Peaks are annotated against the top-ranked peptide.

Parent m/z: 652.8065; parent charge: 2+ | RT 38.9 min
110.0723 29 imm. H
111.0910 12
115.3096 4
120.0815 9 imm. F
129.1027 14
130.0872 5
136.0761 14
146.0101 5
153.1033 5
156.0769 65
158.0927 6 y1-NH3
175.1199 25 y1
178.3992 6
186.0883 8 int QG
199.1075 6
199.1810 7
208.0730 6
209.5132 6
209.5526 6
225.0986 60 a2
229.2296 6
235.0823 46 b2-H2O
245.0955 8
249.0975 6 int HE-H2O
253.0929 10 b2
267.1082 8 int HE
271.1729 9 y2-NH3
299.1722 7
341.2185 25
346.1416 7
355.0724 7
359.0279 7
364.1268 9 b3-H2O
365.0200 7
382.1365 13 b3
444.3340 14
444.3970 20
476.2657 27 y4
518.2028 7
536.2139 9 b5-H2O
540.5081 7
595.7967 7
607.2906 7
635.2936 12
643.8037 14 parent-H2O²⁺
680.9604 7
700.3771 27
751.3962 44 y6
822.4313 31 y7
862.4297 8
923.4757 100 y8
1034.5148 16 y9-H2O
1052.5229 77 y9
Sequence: N[Deamidated]HETAFQGMLR, very high
Modified residues: deamidation on N1; Explained intensity: 61%; Source protein: Induced myeloid leukemia cell differentiation protein Mcl-1 (MCL1, Q07820); Protein positions: 223-233; Organism: Homo sapiens; Order not fixed by the main ion series: N1-H2, F6-Q7, G8-L10

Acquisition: The biological material was derived from Homo sapiens. enzyme=trypsin. Fragmentation was carried out by HCD.